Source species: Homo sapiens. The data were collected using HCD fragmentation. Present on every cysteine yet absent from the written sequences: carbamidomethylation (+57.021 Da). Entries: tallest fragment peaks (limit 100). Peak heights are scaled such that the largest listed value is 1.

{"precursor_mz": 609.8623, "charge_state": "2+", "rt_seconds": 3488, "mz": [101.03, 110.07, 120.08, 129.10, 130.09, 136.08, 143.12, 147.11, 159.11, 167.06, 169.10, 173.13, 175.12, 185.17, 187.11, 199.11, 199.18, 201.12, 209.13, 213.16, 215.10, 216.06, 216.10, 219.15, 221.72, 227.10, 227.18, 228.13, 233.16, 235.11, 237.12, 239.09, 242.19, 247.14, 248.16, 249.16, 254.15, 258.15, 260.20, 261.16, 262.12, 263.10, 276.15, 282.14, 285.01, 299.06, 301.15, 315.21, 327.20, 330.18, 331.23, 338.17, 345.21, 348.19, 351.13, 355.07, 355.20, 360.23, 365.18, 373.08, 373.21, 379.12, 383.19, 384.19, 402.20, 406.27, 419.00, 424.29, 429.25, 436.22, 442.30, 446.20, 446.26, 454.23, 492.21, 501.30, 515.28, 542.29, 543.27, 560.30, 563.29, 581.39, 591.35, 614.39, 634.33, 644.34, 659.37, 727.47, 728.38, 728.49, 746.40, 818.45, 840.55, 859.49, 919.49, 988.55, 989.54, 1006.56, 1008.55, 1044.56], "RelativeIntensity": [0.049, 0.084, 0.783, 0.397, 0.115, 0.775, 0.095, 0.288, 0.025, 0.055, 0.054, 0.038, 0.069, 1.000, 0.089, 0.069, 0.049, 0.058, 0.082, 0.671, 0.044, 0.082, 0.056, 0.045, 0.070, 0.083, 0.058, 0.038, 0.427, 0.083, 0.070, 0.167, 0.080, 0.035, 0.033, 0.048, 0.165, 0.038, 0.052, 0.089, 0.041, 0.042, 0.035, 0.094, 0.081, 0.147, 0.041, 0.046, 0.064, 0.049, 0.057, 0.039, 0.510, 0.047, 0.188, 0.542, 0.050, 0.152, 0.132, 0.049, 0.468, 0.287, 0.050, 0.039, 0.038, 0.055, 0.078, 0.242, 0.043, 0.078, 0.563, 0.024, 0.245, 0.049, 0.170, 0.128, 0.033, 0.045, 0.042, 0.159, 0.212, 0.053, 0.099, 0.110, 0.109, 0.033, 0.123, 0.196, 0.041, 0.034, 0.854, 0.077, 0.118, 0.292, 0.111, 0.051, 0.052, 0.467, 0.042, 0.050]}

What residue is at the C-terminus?
K (lysine).

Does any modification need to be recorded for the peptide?
No, nothing to report.

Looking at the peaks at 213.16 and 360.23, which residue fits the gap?
Peak-to-peak difference 147.07; matches phenylalanine (F), residue mass 147.07.

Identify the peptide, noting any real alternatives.
LVFISVNTPTK
Certainty: strong, 90%

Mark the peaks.
185.17 -> a2, 746.40 -> y7, 120.08 -> imm(F), 213.16 -> b2, 345.21 -> y3, 1006.56 -> y9, 129.10 -> y1-18, 859.49 -> y8, 147.11 -> y1, 446.26 -> y4, 560.30 -> y5, 360.23 -> b3, 659.37 -> y6, 130.09 -> y1-17, 327.20 -> y3-18, 989.54 -> y9-17, 988.55 -> y9-18, 330.18 -> internal-FIS-18, 348.19 -> internal-FIS, 542.29 -> y5-18, 543.27 -> y5-17, 301.15 -> internal-SVN, 402.20 -> internal-SVNT, 248.16 -> y2

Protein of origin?
UDP-glucose 6-dehydrogenase (UGDH, O60701), residues 84 to 94.